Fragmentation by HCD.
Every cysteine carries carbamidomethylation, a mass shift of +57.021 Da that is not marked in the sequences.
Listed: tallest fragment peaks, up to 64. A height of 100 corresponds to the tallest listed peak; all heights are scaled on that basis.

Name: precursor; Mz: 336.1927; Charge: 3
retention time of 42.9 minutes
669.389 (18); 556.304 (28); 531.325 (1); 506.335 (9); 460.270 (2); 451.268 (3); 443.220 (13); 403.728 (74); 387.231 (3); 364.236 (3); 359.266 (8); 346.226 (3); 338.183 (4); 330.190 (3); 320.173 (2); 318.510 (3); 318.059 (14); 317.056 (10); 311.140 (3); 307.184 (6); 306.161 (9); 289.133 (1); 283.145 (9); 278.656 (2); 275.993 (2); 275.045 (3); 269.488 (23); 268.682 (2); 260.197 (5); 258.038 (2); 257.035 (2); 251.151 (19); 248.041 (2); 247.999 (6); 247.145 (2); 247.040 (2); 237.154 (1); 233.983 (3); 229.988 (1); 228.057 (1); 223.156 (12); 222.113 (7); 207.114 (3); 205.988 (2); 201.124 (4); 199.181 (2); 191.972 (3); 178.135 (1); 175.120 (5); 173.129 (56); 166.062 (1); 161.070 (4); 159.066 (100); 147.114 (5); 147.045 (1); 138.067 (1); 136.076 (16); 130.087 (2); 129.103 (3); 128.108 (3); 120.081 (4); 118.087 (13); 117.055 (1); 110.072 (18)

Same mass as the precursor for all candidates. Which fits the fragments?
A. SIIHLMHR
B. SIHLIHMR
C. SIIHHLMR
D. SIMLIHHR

Candidate B: SIHLIHMR.

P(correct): 99%
Peaks accounted for: imm(H) at 110.072, a2 at 173.129, y1 at 175.120, b2 at 201.124, y3^2+ at 222.113, int. IH-28 at 223.156, int. IH at 251.151, y6^3+ at 269.488, y4^2+ at 278.656, y2-17 at 289.133, y2 at 306.161, y7^3+ at 307.184, b3-18 at 320.173, precursor-18^3+ at 330.190, b3 at 338.183, int. IHL at 364.236, y6^2+ at 403.728, y3 at 443.220, b4 at 451.268, y7^2+ at 460.270, y4 at 556.304, y5 at 669.389